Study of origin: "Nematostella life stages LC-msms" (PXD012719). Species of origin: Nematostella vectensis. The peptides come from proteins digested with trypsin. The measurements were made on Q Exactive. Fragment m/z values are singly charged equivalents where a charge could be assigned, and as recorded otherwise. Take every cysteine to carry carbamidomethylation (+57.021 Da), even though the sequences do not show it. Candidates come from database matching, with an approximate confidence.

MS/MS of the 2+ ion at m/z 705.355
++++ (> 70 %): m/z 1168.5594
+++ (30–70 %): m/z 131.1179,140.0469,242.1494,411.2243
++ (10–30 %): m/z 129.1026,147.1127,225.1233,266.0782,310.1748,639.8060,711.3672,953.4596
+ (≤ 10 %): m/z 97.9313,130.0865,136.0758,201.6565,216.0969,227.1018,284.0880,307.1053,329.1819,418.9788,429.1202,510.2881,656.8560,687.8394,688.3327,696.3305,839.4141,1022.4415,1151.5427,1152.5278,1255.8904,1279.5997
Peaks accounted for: 147.1127: y1 +K, 310.1748: y2 +Y, 411.2243: y3 +T, 510.2881: y4 +V, 711.3672: y6 +SN, 953.4596: y8 +NQ, 1168.5594: y10 +SQ, 242.1494: b2 +IQ, 329.1819: b3 +S, 129.1026: y1-H2O, 130.0865: y1-NH3, 1151.5427: y10-NH3, 1279.5997: y11-NH3, 639.8060: y11-H2O^2+, 225.1233: b2-NH3, 216.0969: int. QS, 136.0758: Imm-Y
Plausible peptides:
- IQSQNQSNVTYK (0.99)
Modified residues: none
Formula: C59H96N18O22
Monoisotopic mass: 1408.6947 Da
Share of listed intensity explained: 68%
Cleavages seen: 8 of 11
Measured neutral mass: 1408.695 Da
Order taken from the database: I1-Q2, N5-Q6, S7-N8